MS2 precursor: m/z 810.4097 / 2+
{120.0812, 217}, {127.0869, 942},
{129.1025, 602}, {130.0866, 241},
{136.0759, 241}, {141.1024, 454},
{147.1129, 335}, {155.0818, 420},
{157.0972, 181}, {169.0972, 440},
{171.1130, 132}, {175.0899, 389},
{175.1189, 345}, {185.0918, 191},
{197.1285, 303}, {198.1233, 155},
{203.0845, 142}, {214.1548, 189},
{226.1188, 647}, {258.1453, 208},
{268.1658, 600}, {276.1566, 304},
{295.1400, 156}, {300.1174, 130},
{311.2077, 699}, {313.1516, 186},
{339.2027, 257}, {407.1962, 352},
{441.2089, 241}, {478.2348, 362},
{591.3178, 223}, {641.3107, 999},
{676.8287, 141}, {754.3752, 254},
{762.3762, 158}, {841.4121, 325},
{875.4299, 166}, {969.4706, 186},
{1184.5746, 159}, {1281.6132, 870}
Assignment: IGPAPSQQSYLAMEK
Confidence in the match: 99%
PTMs: none
Elemental formula: C71H114N18O23S
Calculated mass: 1618.8025 Da
Precursor mass error: +1.5 ppm
Intensity explained: 88%
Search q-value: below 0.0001
Protein match: Methylcrotonoyl-CoA carboxylase subunit alpha, mitochondrial (Mccc1, Q99MR8)
Protein's organism: Mus musculus
Neutral mass: 1618.805 Da
Specificity: one end was not made by the enzyme
Peaks accounted for: 641.3107 is y11^2, 127.0869 is int. GP-CO, 1281.6132 is y11, 311.2077 is a4, 226.1188 is int. GPA, 129.1025 is y1-H2O, 268.1658 is b3, 141.1024 is int. PA-CO, 169.0972 is int. PA, 155.0818 is int. GP, 175.0899 is int. AM-CO, 478.2348 is y4, 407.1962 is y3, 147.1129 is y1, 841.4121 is y7, 276.1566 is y2, 339.2027 is b4, 754.3752 is y6, 130.0866 is y1-NH3, 136.0759 is imm(Y), 441.2089 is int. PSQQ, 591.3178 is y5, 258.1453 is y2-H2O, 185.0918 is int. PS, 313.1516 is int. PSQ, 969.4706 is y8, 157.0972 is int. PS-CO, 762.3762 is b8-NH3, 295.1400 is int. PSQ-H2O, 203.0845 is int. AM, 676.8287 is y12^2, 171.1130 is b2

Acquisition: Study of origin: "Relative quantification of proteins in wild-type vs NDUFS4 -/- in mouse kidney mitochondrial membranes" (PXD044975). organism=Mus musculus. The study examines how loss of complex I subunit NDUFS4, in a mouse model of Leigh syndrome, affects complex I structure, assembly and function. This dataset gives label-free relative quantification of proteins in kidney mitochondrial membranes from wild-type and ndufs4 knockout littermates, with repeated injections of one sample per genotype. Recorded for this sample: material: kidney mitochondrial membranes; genotype: wild type; health: healthy; time: age 4-5 weeks. Protein digestion was performed with trypsin. Fragmentation by HCD; spectra measured on Q Exactive HF.